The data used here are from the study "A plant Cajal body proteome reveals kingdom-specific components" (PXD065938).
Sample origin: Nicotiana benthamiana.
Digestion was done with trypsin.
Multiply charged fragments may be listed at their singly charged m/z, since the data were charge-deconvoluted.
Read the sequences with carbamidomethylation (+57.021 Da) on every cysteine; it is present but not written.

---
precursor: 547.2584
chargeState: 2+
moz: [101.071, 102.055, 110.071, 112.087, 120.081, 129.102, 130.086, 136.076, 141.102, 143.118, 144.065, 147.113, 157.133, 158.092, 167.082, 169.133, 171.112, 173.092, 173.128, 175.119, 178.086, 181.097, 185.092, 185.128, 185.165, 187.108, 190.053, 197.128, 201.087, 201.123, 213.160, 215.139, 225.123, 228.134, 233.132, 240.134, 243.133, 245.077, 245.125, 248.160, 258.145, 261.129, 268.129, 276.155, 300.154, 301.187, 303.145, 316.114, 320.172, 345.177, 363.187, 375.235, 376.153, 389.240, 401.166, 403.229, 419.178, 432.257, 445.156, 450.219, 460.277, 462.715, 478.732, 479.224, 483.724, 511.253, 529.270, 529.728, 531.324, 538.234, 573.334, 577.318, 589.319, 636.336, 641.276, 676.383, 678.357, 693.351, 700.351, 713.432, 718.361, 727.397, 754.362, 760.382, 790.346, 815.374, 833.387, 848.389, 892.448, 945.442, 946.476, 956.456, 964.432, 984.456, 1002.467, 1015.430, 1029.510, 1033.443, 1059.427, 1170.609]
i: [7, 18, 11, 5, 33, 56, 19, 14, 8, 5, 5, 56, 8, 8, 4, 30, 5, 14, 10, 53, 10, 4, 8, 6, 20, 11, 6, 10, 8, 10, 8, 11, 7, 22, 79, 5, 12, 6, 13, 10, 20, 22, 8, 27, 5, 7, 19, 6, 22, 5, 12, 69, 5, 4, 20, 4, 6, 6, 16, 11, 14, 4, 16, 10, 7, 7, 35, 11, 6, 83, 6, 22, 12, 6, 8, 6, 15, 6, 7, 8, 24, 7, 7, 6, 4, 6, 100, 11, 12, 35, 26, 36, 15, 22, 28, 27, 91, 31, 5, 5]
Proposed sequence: M[+15.9949]LDEEAIEK [very high]
Modifications: oxidation on M1
Chemical formula: C45H76N10O19S
Calculated monoisotopic mass: 1092.5009 Da
Mass error: +1.2 ppm
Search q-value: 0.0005
Protein match: DNA-directed RNA polymerase II subunit 4 (LOC104230419, A0A1U7WNK8)
Protein positions: 118-126
Marked peaks: 833.387 is y7; 233.132 is a2; 147.113 is y1; 129.102 is y1-18; 276.155 is y2; 946.476 is y8; 718.361 is y6; 261.129 is b2; 258.145 is y2-18; 130.086 is y1-17; 102.055 is immonium E; 445.156 is int DEEA; 460.277 is y4; 589.319 is y5; 197.128 is b2-64; 641.276 is b6-64; 754.362 is b7-64; 700.351 is y6-18; 815.374 is y7-18; 376.153 is b3; 389.240 is y3